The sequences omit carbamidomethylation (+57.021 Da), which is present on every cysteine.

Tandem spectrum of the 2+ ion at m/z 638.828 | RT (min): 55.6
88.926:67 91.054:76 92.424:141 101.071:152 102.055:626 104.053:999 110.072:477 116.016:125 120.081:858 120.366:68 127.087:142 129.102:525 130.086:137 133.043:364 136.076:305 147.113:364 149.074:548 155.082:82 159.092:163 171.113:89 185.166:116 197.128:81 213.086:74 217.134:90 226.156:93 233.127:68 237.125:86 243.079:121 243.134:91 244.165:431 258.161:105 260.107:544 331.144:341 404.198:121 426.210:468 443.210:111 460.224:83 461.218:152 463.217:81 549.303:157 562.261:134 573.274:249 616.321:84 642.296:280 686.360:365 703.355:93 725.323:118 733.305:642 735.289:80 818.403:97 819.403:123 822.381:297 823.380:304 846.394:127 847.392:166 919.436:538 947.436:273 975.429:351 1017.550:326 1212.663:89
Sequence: MQAFLHFSAPK (99%)
Calculated mass: 1275.6434 Da; Bonds covered: 6 of 10; Measured neutral mass: 1275.641 Da; Order taken from the database: M1-Q2, F4-L5, F7-A9
Peak annotations: 147.113 (y1+); 244.165 (y2+); 549.303 (y5+); 686.360 (y6+); 1017.550 (y9+); 260.107 (b2+); 331.144 (b3+); 129.102 (y1-H2O+); 130.086 (y1-NH3+); 226.156 (y2-H2O+); 243.079 (b2-NH3+); 101.071 (imm. Q); 104.053 (imm. M); 110.072 (imm. H); 120.081 (imm. F)

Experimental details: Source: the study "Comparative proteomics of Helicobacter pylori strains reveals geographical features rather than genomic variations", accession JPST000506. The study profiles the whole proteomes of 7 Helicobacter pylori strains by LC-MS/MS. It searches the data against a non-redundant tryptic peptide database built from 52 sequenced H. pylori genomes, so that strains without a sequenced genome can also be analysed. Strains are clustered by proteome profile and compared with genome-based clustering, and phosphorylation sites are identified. Digested with trypsin.